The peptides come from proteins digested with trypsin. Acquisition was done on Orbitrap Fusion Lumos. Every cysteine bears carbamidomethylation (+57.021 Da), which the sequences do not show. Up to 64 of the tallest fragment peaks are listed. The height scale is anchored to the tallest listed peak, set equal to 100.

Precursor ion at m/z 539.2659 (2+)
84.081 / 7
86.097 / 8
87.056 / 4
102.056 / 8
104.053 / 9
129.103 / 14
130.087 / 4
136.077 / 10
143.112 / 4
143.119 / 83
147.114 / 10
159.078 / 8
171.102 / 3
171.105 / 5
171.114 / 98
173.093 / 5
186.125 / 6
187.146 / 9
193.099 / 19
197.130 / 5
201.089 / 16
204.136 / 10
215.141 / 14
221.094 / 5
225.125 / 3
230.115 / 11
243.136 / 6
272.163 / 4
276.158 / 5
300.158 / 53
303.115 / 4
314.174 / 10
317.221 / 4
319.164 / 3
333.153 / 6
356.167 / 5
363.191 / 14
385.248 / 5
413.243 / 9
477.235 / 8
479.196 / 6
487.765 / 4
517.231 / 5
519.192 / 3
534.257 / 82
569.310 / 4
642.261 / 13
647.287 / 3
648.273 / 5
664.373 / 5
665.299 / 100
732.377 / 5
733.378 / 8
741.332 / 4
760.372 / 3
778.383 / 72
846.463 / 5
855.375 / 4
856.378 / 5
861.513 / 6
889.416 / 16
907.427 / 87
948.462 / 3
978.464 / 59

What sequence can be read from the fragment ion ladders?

The precursor ion (m/z 539.2659, charge 2+) has a neutral mass of 1076.517 Da.

y ions read from the C-terminal end; the starting point is water plus a proton (19.018):
y1 147.114: +128.096 = K
y2 276.158: +129.044 = E
y3 363.191: +87.033 = S
y4 477.235: +114.044 = N
y5 534.257: +57.022 = G
y6 665.299: +131.042 = M
y7 778.383: +113.084 = L/I
y8 907.427: +129.044 = E
y9 978.464: +71.037 = A
The whole peptide (MH+) lies 99.06 above the last y ion, matching V

b ladder, read from the N-terminal end, beginning with a proton (1.007):
b2 171.114: +170.107 = a gap that could be A + V, or G + L/I
b3 300.158: +129.044 = E
b4 413.243: +113.085 = L/I

The peptide VAELMGNSEK is the match, with a theoretical mass of 1076.517 Da. The ladders do not distinguish L from I.

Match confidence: firm
Peaks accounted for: y1 at 147.114, y2 at 276.158, y3 at 363.191, y4 at 477.235, y5 at 534.257, y6 at 665.299, y6^2 at 333.153, y7 at 778.383, y8 at 907.427, y9 at 978.464, b2 at 171.114, b3 at 300.158, b4 at 413.243, y1-H2O at 129.103, y1-NH3 at 130.087, y5-NH3 at 517.231, y6-H2O at 647.287, y6-NH3 at 648.273, y7-H2O at 760.372, y8-H2O at 889.416, a2 at 143.119, a3 at 272.163, a4 at 385.248, int(AE-CO) at 173.093, int(AE) at 201.089, int(EL-CO) at 215.141, int(EL-H2O) at 225.125, int(EL) at 243.136, int(MGN) at 303.115, int(AEL) at 314.174, immonium K-NH3 at 84.081, immonium L/I at 86.097, immonium N at 87.056, immonium E at 102.056, immonium M at 104.053
Looks chimeric with: TGALYHDIGK [z=2] - b2 at 159.078, y2 at 204.136, b3 at 230.115, y3 at 317.221, y5 at 569.310, y6 at 732.377